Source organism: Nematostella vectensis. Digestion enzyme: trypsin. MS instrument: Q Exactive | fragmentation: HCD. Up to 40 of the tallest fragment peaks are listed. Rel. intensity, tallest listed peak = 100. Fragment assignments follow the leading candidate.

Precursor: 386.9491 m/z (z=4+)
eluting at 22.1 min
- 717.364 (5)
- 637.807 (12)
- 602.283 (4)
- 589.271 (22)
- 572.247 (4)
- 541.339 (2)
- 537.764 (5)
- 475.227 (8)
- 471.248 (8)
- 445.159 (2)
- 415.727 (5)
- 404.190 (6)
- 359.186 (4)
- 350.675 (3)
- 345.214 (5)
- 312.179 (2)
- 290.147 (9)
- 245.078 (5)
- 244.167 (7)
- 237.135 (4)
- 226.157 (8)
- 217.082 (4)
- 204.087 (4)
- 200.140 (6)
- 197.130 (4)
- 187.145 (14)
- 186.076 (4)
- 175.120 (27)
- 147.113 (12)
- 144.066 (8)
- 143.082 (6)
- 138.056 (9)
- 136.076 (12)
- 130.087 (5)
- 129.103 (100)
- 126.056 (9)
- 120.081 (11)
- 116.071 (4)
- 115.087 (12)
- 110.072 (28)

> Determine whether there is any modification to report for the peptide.
None.

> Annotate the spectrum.
175.120  y1
290.147  y2
404.190  y3
475.227  y4
589.271  y5
717.364  y6
359.186  y6(2+)
415.727  y7(2+)
537.764  y9(2+)
602.283  y10(2+)
637.807  y11(2+)
143.082  b2
572.247  y5-NH3
350.675  y6-NH3(2+)
115.087  a2
445.159  int(AEDE)

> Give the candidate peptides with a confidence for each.
AAKAEDELKNANDR
Match probability: 0.99
Other possibilities: none close

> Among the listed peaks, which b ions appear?
b2.

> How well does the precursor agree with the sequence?
The calculated m/z comes out at 386.9470, for an error of +5.3 ppm.